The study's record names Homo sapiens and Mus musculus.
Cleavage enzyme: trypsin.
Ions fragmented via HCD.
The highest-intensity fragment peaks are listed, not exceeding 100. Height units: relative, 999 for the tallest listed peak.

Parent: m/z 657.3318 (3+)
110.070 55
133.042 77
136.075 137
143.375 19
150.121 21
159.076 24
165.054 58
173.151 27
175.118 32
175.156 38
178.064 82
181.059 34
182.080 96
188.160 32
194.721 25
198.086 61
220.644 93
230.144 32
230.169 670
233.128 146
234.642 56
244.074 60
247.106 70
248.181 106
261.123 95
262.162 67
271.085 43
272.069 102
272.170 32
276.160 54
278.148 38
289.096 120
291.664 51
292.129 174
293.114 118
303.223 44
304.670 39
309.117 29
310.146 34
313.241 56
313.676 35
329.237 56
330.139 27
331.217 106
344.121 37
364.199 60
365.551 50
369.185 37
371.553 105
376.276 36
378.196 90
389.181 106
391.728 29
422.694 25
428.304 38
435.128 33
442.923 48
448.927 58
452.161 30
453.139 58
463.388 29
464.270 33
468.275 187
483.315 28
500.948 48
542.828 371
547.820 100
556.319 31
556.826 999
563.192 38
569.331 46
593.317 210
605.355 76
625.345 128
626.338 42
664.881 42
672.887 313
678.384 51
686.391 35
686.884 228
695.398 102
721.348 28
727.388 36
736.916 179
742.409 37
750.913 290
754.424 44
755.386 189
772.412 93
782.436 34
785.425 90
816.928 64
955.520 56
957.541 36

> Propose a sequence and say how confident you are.
- (tmt)-THTGEK(tmt)PYQC(cam)QY (prob. 0.99)

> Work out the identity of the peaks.
182.080 y1, 331.217 b1, 468.275 b2, 234.642 b2²⁺, 626.338 b4, 313.676 b4²⁺, 755.386 b5, 378.196 b5²⁺, 556.826 b6²⁺, 605.355 b7²⁺, 686.884 b8²⁺, 750.913 b9²⁺, 292.129 y2-H2O, 293.114 y2-NH3, 452.161 y3-H2O, 453.139 y3-NH3, 276.160 b3-H2O²⁺, 304.670 b4-H2O²⁺, 547.820 b6-H2O²⁺, 303.223 a1, 727.388 a5, 389.181 internal PYQ, 110.070 immonium H, 133.042 immonium C(cam), 136.075 immonium Y, 230.169 whole tag